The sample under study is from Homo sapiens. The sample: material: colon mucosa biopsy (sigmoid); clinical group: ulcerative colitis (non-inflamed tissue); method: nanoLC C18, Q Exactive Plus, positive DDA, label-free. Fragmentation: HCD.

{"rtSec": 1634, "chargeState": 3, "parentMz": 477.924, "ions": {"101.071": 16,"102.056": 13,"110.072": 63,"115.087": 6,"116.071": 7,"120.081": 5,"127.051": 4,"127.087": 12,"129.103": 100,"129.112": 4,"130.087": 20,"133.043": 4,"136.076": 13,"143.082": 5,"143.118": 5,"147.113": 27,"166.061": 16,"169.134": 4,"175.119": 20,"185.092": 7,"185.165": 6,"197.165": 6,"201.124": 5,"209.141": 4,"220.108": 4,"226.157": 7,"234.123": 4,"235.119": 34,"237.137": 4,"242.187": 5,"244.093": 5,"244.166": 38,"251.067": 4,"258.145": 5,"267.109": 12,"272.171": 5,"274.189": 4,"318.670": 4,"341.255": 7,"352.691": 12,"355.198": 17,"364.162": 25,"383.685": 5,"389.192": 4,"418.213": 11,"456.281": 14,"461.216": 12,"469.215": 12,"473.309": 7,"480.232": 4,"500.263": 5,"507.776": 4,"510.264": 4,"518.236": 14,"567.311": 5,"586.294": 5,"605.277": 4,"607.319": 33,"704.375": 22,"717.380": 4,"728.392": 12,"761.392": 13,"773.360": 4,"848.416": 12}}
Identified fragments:
  147.113 y1
  244.166 y2
  510.264 y4
  607.319 y5
  704.375 y6
  352.691 y6^2
  761.392 y7
  848.416 y8
  242.187 b2
  341.255 b3
  456.281 b4
  728.392 b7
  129.103 y1-H2O
  130.087 y1-NH3
  226.157 y2-H2O
  355.198 y3-H2O
  480.232 y9-NH3^2
  567.311 b5-NH3
  586.294 b11-NH3^2
  235.119 internal PH
  244.093 internal DQ
  267.109 internal HE
  364.162 internal PHE
  389.192 internal GPPH
  461.216 internal PPHE
  101.071 imm(Q)
  102.056 imm(E)
  110.072 imm(H)
Candidate: KLVDQSGPPHEPK (confident, 99%)
Mods: none | Chemical formula: C63H102N18O20 | Monoisotopic mass: 1430.7518 Da | Bonds covered: 10 of 12 | From protein: Double-stranded RNA-specific adenosine deaminase (ADAR, P55265) | Location: 745-757 | Protein's organism: Homo sapiens | Neutral mass: 1430.750 Da | Residues whose order the peaks leave open: K1-L2, H10-E11